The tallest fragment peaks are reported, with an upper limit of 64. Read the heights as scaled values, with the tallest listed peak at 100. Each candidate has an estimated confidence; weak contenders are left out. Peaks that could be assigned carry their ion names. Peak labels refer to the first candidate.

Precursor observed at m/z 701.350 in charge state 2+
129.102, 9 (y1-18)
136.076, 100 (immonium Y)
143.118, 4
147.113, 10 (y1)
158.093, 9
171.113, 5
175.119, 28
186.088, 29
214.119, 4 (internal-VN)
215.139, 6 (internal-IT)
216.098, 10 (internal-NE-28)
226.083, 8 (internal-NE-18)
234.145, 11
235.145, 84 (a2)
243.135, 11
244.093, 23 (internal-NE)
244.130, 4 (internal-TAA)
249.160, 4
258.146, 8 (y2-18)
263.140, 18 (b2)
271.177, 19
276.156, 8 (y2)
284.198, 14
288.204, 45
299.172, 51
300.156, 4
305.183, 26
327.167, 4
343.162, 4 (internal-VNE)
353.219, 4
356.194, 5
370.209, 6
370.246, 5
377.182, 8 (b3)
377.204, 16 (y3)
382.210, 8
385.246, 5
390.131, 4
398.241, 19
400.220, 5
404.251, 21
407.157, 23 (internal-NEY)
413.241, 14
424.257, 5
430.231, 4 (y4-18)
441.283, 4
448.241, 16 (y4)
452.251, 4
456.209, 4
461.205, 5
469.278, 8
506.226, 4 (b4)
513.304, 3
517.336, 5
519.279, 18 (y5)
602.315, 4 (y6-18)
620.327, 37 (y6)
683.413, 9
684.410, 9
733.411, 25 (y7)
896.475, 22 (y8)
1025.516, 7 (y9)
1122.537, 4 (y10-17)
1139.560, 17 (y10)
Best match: YVNEYITAATEK [secure, 99%]
Elemental formula: C63H96N14O22
Calculated mass: 1400.6824 Da
Share of listed intensity explained: 55%
Taxon: Fusobacterium nucleatum
Observed mass: 1400.685 Da
Residues whose order the peaks leave open: Y1-V2

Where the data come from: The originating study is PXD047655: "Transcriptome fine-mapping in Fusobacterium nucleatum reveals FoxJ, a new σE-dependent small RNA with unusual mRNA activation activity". organism=Fusobacterium nucleatum subsp. nucleatum ATCC 23726. Proteolytic enzyme: trypsin. Spectra were recorded on Orbitrap Fusion using HCD fragmentation.